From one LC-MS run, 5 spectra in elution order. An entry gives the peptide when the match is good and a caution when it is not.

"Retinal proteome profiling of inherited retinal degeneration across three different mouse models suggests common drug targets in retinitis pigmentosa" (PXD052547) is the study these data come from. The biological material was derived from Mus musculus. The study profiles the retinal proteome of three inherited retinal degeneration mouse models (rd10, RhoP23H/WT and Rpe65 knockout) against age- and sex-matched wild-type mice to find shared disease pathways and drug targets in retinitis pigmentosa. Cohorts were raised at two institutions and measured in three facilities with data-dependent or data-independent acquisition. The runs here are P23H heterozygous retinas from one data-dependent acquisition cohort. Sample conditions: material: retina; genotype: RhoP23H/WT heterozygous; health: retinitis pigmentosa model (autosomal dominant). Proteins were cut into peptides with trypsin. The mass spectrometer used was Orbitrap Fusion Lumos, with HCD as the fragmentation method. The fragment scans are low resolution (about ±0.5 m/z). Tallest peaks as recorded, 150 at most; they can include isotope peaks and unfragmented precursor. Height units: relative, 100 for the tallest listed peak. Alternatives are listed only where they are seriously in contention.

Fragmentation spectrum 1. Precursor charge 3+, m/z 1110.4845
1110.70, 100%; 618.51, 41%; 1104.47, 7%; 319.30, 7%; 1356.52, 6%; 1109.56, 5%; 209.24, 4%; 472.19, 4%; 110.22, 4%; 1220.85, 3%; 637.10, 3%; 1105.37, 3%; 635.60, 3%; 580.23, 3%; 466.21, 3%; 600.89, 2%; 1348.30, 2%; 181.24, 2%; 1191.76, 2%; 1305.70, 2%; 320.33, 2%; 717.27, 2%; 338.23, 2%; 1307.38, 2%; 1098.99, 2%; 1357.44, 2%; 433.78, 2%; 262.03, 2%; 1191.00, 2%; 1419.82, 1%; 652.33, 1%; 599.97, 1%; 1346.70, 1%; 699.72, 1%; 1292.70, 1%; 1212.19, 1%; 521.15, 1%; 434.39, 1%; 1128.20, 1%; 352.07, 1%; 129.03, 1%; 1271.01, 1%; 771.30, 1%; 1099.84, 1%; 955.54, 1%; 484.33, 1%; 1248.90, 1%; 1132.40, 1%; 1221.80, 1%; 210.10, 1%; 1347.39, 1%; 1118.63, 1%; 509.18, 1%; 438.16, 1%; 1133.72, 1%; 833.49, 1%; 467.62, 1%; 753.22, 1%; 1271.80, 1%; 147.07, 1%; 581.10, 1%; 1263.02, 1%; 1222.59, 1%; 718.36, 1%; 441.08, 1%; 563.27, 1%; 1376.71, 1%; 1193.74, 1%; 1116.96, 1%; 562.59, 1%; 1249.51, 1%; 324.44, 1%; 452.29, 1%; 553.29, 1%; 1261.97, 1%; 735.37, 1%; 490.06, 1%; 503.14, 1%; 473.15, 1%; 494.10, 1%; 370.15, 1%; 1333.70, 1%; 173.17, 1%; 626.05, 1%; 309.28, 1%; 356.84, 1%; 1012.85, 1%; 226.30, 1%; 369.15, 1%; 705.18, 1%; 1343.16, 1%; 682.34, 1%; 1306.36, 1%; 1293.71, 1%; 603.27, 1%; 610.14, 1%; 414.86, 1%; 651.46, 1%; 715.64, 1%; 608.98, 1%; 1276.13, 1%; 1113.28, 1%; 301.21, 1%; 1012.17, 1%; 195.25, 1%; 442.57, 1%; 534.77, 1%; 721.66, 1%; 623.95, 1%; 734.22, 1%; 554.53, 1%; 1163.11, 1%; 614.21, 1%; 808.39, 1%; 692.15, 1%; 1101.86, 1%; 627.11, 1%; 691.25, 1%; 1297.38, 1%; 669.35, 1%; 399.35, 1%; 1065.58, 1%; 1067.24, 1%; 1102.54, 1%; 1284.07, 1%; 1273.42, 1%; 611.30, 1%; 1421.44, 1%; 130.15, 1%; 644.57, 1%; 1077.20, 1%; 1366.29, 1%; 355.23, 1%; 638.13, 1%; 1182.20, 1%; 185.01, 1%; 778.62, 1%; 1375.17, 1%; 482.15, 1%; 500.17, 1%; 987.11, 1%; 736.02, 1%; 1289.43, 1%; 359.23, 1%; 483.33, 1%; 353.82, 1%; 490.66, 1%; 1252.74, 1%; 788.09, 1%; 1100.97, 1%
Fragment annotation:
618.51: y6+
1104.47: prec-H2O+++
319.30: y3+
1356.52: b28++
209.24: b2+
110.22: immonium H
1220.85: b25++
635.60: y13++
580.23: b5+
466.21: b4+
181.24: a2+
1305.70: b13+
338.23: b3+
262.03: y2+
1191.00: y25++
1419.82: b14+
1346.70: y28++
521.15: y5+
434.39: y4+
1271.01: b26++
1248.90: y26++
1132.40: y12+
1118.63: b23-H2O++
581.10: b5+ isotope
Best hit: HAEQNGPVDGQGDNPGSQAAEHGADTAVPSDGDK selected as M+1
ID confidence: 55%
Other possibilities: HAEQNGPVDGQGDNPGSQ[Deamidated]AAEHGADTAVPSDGDK (20%); HAEQNGPVDGQGDN[Deamidated]PGSQAAEHGADTAVPSDGDK (10%); another sequence or form (15%)

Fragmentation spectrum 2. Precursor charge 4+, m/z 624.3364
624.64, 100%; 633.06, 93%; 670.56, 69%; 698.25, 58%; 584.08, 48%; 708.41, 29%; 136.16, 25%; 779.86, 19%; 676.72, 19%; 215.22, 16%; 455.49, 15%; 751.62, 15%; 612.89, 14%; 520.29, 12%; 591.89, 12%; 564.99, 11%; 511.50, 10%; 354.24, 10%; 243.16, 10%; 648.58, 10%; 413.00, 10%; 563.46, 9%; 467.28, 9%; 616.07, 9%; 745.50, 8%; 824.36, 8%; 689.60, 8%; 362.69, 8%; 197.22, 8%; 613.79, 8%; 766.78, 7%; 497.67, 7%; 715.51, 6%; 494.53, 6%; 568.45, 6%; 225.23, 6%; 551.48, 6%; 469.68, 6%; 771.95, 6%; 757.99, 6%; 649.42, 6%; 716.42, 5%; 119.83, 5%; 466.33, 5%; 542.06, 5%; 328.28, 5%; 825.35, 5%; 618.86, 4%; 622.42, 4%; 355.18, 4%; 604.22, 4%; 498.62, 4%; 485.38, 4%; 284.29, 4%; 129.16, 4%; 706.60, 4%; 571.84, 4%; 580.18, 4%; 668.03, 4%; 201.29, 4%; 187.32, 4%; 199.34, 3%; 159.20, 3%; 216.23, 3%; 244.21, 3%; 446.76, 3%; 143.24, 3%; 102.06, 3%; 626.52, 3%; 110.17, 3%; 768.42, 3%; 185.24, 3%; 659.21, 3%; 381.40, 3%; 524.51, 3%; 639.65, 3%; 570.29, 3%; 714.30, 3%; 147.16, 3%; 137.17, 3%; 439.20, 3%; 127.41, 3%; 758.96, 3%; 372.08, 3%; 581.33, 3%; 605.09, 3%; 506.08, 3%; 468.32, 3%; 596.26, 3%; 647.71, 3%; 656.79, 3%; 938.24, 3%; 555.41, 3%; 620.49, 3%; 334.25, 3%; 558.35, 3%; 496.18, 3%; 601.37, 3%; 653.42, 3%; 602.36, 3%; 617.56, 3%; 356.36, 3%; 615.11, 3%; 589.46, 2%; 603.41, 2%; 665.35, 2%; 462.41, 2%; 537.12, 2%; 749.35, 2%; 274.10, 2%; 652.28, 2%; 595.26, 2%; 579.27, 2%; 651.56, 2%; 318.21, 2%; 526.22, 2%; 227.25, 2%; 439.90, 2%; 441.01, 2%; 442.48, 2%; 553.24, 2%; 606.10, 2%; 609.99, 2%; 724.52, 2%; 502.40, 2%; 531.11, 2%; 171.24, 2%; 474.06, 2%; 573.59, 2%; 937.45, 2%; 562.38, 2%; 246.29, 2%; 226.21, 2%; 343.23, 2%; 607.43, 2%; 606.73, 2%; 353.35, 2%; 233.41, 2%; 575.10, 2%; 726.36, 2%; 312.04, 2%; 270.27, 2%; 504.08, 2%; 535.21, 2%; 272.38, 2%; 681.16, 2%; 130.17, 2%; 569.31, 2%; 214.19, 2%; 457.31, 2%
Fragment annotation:
698.25: y12++
136.16: immonium Y
779.86: y13++
455.49: y3+
612.89: y10++
520.29: y13+++
413.00: b9++
563.46: y9++
824.36: b9+
568.45: y4+
825.35: b9+ isotope
110.17: immonium H
768.42: y6+
147.16: y1+
652.28: b7+
595.26: b6+
937.45: b10+
569.31: y4+ isotope
Best hit: VGSHITGGDIYGIVNENSLIK[Carbamyl]HK
ID confidence: 85%
Other possibilities: another sequence or form (15%)

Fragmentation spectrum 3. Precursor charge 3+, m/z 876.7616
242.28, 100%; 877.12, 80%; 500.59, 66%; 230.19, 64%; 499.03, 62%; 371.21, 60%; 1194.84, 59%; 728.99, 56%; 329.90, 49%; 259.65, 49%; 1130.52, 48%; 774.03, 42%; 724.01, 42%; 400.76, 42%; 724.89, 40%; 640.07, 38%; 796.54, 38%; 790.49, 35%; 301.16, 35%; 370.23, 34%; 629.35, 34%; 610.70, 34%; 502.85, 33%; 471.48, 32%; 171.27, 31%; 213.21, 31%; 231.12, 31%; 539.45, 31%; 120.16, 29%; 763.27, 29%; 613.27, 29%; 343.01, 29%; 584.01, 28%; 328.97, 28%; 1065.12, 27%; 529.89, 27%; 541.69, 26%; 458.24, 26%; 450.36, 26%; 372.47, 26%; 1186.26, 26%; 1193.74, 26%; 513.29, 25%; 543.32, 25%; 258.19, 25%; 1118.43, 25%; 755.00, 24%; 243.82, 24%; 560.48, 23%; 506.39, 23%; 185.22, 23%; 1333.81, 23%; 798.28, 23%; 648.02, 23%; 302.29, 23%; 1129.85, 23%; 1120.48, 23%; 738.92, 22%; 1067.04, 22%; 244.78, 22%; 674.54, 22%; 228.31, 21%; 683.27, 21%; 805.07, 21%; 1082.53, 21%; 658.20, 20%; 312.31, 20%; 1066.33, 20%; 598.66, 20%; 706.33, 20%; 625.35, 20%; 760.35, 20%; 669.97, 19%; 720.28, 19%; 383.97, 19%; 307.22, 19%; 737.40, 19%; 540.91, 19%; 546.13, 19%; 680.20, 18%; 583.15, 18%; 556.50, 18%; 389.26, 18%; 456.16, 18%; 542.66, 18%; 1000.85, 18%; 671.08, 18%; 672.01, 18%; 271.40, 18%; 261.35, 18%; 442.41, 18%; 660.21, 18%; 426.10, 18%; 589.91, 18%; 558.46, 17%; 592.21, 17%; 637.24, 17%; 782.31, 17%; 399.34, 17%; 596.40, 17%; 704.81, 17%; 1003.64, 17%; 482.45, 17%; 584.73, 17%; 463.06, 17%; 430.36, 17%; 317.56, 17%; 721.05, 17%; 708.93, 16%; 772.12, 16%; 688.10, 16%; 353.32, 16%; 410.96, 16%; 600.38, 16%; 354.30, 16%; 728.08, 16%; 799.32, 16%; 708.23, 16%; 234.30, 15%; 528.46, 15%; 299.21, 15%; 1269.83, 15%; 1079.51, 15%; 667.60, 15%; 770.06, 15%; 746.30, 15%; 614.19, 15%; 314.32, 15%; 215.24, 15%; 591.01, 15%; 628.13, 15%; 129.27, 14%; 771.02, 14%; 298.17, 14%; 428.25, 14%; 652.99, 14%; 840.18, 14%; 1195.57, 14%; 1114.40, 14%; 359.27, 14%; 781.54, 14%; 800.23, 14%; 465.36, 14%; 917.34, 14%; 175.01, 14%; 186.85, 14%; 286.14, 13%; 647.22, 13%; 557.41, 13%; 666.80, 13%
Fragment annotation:
242.28: b3+
371.21: y3+
724.01: y12++
370.23: b4+
610.70: y16+++
120.16: immonium F
613.27: y5+
1193.74: y21++
1118.43: y9+
1129.85: y20++
1082.53: b11+
1003.64: y8+
234.30: y2+
614.19: y5+ isotope
Best hit: AGLQEGDQVLAVNDVDFQDIEHSK selected as M+1
ID confidence: 85%
Other possibilities: another sequence or form (15%)

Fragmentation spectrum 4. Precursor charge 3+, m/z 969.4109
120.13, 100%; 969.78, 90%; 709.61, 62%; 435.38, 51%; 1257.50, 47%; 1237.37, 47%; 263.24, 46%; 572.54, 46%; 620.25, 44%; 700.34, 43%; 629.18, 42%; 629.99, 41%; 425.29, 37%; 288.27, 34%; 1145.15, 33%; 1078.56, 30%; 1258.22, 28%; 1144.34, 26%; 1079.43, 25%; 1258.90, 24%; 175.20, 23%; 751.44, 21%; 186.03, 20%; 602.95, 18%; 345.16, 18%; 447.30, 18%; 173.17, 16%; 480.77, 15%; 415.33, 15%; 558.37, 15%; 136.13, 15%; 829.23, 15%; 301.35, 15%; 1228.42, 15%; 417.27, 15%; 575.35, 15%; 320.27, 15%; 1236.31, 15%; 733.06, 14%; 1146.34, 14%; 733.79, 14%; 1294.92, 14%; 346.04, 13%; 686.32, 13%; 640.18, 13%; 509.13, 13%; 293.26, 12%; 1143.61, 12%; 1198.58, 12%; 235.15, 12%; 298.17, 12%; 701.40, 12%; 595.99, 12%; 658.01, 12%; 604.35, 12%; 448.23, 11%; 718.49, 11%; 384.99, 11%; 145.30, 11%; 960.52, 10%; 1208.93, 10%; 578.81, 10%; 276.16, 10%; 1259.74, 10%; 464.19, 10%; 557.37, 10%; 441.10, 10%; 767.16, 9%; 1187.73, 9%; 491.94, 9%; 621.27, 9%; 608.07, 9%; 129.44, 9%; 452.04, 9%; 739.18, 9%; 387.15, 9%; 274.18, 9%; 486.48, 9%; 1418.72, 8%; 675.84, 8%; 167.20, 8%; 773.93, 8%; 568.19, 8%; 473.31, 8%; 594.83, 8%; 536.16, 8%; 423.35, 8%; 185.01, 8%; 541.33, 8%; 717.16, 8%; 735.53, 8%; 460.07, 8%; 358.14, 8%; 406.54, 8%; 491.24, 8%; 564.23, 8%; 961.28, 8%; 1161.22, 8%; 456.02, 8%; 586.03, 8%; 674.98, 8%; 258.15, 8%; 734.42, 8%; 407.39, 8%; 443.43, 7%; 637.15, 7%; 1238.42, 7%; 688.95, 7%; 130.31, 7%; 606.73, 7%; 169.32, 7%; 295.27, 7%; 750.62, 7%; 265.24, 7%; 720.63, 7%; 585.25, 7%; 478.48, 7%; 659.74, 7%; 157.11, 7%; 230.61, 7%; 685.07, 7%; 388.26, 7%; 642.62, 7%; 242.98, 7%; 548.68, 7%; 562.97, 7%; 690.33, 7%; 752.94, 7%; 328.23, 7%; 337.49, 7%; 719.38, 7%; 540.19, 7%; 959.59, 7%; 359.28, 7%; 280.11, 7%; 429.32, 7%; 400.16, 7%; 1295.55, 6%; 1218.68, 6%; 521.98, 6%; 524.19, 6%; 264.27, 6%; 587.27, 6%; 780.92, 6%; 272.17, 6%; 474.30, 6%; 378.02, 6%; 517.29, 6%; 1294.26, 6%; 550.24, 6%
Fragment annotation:
120.13: immonium F
709.61: y11++
435.38: b4+
1257.50: y10+
572.54: y4+
620.25: b6+
700.34: y5+
425.29: y3+
288.27: y2+
1078.56: y17++
1144.34: b10+ or y18++
175.20: y1+
751.44: b7+
173.17: b2+
415.33: y6++
136.13: immonium Y
417.27: b4-H2O+
320.27: b3+
1143.61: y9-NH3+
701.40: y5+ isotope
960.52: y7+
767.16: y12++
621.27: b6+ isotope
157.11: y1-H2O+
1294.26: y21++
Best hit: GDFN[Deamidated]GQMYETTEDC[Carbamidomethyl]PSIMEQFHLR
ID confidence: 80%
Other possibilities: GDFNGQ[Deamidated]MYETTEDC[Carbamidomethyl]PSIMEQFHLR (20%)
Too few site-determining ions to place the modification firmly.

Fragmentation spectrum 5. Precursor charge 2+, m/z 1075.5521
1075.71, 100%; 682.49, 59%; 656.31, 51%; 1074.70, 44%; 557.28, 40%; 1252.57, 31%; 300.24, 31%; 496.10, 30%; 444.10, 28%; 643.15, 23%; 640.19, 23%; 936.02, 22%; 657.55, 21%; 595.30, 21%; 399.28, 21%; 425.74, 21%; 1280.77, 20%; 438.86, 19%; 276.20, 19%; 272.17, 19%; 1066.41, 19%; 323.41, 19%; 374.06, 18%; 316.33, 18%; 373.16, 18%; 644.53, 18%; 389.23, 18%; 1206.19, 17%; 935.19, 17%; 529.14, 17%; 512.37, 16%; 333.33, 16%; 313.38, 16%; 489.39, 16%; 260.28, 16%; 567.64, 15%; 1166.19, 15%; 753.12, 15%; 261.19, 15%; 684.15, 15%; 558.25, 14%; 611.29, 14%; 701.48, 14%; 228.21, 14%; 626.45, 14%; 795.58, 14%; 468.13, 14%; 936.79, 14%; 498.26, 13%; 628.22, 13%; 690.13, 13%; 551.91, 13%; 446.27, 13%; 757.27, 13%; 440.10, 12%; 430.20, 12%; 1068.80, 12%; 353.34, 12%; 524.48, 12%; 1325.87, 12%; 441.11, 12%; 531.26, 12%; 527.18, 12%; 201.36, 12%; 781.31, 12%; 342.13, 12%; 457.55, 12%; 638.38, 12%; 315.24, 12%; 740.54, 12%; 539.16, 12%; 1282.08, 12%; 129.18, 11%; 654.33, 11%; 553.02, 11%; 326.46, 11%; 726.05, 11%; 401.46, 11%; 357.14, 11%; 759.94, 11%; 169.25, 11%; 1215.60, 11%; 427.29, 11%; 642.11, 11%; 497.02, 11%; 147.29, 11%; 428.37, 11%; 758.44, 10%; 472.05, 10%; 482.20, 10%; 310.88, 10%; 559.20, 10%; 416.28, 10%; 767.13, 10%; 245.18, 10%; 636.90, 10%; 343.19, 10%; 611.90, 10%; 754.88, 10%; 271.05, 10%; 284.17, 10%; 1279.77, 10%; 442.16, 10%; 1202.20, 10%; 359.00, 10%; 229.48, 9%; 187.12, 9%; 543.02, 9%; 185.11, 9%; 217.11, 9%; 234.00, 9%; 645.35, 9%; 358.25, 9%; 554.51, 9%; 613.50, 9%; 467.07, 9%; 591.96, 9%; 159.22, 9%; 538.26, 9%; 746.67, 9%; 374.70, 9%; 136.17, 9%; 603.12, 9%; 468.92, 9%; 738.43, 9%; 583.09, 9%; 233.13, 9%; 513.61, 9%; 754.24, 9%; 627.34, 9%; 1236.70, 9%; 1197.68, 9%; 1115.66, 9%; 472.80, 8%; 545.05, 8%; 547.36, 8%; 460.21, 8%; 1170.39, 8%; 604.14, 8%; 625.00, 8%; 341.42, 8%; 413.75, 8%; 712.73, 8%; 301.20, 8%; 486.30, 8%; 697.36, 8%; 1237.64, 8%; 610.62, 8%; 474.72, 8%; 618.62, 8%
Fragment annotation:
682.49: y6+
656.31: b7+
557.28: b6+
444.10: b5+
640.19: y12++
595.30: y5+
276.20: y2+
1066.41: prec-H2O++
373.16: b4+
558.25: b6+ isotope
638.38: b7-H2O+
539.16: b6-H2O+
129.18: b2+ or y1-H2O+
136.17: immonium Y
Best hit: GAEDALVTLNMVPGVSVYGEK selected as M+1
ID confidence: 98%